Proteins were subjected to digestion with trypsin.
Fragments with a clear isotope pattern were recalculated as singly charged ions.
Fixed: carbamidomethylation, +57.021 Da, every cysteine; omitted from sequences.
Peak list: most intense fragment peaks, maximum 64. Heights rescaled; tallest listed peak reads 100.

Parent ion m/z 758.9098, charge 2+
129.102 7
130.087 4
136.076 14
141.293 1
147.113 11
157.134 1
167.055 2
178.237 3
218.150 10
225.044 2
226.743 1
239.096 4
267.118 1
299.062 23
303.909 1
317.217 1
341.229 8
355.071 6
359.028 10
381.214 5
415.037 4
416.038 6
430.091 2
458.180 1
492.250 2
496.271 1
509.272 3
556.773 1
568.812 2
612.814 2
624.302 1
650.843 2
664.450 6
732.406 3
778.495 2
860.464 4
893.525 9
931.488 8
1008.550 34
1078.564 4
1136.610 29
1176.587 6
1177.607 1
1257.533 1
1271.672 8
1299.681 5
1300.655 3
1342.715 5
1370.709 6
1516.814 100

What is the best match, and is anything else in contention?
ALRPLLNDDQYAK (prob. 99%)

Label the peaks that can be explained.
y1-H2O at 129.102, y1-NH3 at 130.087, immonium Y at 136.076, y1 at 147.113, a2 at 157.134, y2 at 218.150, b3 at 341.229, y3 at 381.214, y4-NH3 at 492.250, b9-NH3(2+) at 496.271, y4 at 509.272, b10(2+) at 568.812, y5 at 624.302, b6 at 664.450, b7 at 778.495, b8 at 893.525, b9 at 1008.550, b10 at 1136.610, y10 at 1176.587, a11 at 1271.672, b11 at 1299.681, a12 at 1342.715, b12 at 1370.709, parent at 1516.814

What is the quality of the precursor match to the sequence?
Since the calculated m/z is 758.9095, the error works out to +0.3 ppm.